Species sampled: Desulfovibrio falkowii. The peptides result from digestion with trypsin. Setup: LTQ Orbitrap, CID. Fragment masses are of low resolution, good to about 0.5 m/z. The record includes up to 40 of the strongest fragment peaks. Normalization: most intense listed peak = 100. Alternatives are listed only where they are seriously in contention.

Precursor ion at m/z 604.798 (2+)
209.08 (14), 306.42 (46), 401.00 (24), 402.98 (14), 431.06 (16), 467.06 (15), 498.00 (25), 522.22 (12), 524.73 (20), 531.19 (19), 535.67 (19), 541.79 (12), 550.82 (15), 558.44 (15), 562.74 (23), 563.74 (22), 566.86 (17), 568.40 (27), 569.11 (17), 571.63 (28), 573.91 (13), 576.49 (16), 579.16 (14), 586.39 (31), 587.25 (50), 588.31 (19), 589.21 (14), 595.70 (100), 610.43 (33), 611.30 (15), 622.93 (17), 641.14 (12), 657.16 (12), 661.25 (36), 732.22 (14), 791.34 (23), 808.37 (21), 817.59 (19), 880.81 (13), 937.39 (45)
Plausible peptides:
1. TGLENYQQQK (very likely, 90%)
Modified residues: none
Molecular formula: C51H81N15O19
Bonds covered: 4 of 9
Protein match: DNA gyrase subunit A (gyrA, A0ABQ0EBP9)
Species: Desulfovibrio falkowii
Measured neutral mass: 1207.581 Da
Peak assignments: b4 = 401.00, y3 = 402.98, y4 = 531.19, precursor-H2O^2+ = 595.70, b6-NH3 = 661.25, y6-NH3 = 791.34, y6 = 808.37, y7 = 937.39